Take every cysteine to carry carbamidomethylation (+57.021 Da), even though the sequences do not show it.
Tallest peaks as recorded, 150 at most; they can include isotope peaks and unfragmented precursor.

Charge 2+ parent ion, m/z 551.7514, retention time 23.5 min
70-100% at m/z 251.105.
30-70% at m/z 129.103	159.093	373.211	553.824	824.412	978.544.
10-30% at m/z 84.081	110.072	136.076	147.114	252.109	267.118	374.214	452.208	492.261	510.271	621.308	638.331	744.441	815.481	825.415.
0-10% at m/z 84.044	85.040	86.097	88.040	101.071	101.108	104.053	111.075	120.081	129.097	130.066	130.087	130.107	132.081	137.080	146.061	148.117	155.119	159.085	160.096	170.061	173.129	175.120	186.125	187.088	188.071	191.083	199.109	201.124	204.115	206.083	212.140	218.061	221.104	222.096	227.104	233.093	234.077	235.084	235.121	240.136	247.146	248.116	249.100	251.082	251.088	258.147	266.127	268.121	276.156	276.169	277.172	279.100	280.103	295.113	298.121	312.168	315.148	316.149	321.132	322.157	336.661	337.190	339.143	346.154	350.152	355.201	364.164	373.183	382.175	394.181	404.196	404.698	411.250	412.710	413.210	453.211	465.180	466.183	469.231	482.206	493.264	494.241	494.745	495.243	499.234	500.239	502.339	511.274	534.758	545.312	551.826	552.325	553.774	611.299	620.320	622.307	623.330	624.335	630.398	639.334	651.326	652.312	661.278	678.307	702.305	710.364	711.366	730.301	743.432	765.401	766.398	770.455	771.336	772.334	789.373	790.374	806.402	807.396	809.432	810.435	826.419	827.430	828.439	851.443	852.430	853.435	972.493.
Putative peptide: DYWQHPEK (confidence 99%)
Molecular formula: C51H67N13O15; Precursor error: +0.3 ppm; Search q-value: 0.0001; Measured neutral mass: 1101.488 Da; Order taken from the database: none
Peak annotations: 84.044 [E-H2O immonium]; 84.081 [K-NH3 immonium]; 88.040 [a1]; 101.071 [Q immonium]; 101.108 [K immonium]; 110.072 [H immonium]; 111.075 [H immonium+i]; 129.103 [y1-H2O]; 130.087 [y1-NH3]; 130.107 [y1-H2O+i]; 136.076 [Y immonium]; 137.080 [Y immonium+i]; 147.114 [y1]; 148.117 [y1+i]; 159.093 [W immonium]; 160.096 [W immonium+i]; 199.109 [PE-CO internal]; 227.104 [PE internal]; 235.121 [HP internal]; 251.105 [a2]; 252.109 [a2+i]; 258.147 [y2-H2O]; 266.127 [QH internal]; 276.156 [y2]; 279.100 [b2]; 280.103 [b2+i]; 315.148 [WQ internal]; 316.149 [WQ internal+i]; 322.157 [YW-CO internal]; 346.154 [HPE-H2O internal]; 350.152 [YW internal]; 355.201 [y3-H2O]; 364.164 [HPE internal]; 373.211 [y3]; 374.214 [y3+i]; 404.196 [y6-NH3^2]; 404.698 [y6-NH3^2+i]; 412.710 [y6^2]; 413.210 [y6^2+i]; 452.208 [WQH internal]; 453.211 [WQH internal+i]; 465.180 [b3]; 466.183 [b3+i]; 492.261 [y4-H2O]; 493.264 [y4-H2O+i]; 494.241 [y7^2]; 510.271 [y4]; 511.274 [y4+i]; 620.320 [y5-H2O]; 621.308 [y5-NH3]; 622.307 [y5-NH3+i]; 638.331 [y5]; 639.334 [y5+i]; 702.305 [a5]; 730.301 [b5]; 806.402 [y6-H2O]; 824.412 [y6]; 825.415 [y6+i]; 826.419 [y6+2i]; 827.430 [y6+3i]
Likely interfering peptide: MYVSPDHVR (2+), giving 175.120 [y1]; 295.113 [b2]; 394.181 [b3]; 411.250 [y3]; 623.330 [y5]; 710.364 [y6]; 809.432 [y7]; 972.493 [y8]

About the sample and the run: Organism of origin: Prevotella intermedia ATCC 25611 = DSM 20706. Recorded for this sample: strain: ATCC 25611; medium: brain-heart infusion and tryptic soy broth with hemin, vitamin K and cysteine; time: 24 h growth. The peptides result from digestion with trypsin. Data were collected on Orbitrap Fusion Lumos.